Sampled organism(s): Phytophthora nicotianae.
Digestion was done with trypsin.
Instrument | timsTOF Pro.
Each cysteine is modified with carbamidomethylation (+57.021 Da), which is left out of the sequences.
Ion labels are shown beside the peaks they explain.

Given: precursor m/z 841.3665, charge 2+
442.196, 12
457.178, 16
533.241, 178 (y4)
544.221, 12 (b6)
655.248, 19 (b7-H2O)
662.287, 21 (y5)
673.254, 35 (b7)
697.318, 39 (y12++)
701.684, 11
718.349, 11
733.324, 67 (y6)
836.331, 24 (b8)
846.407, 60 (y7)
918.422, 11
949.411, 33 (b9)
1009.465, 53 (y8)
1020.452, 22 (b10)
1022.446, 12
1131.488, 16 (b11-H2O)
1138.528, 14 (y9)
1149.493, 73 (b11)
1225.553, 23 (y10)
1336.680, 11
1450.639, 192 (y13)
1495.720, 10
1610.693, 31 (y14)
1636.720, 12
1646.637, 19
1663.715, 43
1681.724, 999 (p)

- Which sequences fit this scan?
  ACGPASEYIAEPECK (99%)

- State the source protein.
  Uncharacterized protein (AM588_10004857, A0A0W8D4S5), residues 160 to 174 (not unique: other genes encoding it, 2).

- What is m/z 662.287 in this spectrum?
  Assignment for m/z 662.287: y5, i.e. the last 5 residues (EPECK), charge 1+.

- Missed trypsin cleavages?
  None present.